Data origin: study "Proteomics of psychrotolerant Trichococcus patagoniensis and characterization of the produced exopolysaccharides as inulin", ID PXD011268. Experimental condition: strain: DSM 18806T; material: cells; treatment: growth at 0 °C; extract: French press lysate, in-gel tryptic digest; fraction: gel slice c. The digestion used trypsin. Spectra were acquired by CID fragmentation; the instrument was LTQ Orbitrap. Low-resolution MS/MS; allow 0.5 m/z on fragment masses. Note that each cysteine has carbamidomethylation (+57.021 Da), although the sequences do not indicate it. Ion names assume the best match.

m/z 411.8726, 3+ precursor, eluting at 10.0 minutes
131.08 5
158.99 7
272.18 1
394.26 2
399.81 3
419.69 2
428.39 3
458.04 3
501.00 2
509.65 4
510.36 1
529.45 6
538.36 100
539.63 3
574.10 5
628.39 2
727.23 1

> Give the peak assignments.
y9^2 = 538.36; b2 = 158.99; y10^2 = 574.10; a2 = 131.08; y8^2 = 509.65; y7^2 = 428.39; y5 = 628.39; y6 = 727.23

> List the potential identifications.
SAGYQVNTTHR (confidence 99%)

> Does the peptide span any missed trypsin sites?
No missed sites.

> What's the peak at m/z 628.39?
The peak at m/z 628.39 is assigned to y5, which represents the last 5 residues (NTTHR), charge 1+.